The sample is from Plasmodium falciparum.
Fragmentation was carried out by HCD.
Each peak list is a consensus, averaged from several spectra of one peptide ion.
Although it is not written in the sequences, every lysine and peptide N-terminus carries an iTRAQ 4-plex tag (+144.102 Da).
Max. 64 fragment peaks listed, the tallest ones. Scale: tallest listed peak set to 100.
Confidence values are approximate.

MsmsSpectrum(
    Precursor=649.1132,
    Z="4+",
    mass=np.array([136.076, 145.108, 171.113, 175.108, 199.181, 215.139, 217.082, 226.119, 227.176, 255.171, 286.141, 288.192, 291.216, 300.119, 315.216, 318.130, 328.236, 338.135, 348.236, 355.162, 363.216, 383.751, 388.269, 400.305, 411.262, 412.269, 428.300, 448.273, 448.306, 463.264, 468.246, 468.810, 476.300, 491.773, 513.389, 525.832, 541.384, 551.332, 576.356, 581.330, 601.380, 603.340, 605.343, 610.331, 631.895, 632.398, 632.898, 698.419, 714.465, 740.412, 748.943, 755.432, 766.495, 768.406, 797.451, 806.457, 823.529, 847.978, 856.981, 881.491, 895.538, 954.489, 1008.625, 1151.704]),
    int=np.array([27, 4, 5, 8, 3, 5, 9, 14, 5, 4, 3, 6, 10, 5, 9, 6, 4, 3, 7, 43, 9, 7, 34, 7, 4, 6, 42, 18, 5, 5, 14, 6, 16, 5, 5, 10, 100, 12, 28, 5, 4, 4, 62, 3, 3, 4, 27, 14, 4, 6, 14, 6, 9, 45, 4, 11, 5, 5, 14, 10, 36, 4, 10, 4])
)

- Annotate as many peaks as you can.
  291.216 (y1); 388.269 (y2); 551.332 (y3); 823.529 (y4); 412.269 (y4(2+)); 468.810 (y5(2+)); 525.832 (y6(2+)); 1151.704 (y7); 576.356 (y7(2+)); 632.898 (y8(2+)); 698.419 (y9(2+)); 748.943 (y10(2+)); 806.457 (y11(2+)); 856.981 (y12(2+)); 363.216 (b2); 476.300 (b3); 605.343 (b4); 768.406 (b5); 881.491 (b6); 797.451 (y11-H2O(2+)); 847.978 (y12-H2O(2+)); 448.306 (a3); 740.412 (a5); 215.139 (internal LT); 217.082 (internal TD); 300.119 (internal TDT-H2O); 318.130 (internal TDT); 601.380 (internal TNLK); 136.076 (imm Y); 145.108 (whole tag)

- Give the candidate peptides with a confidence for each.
  AFLEYLTDTMLTNLKYPK - 99%

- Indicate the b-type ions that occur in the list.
  b2, b3, b4, b5 and b6.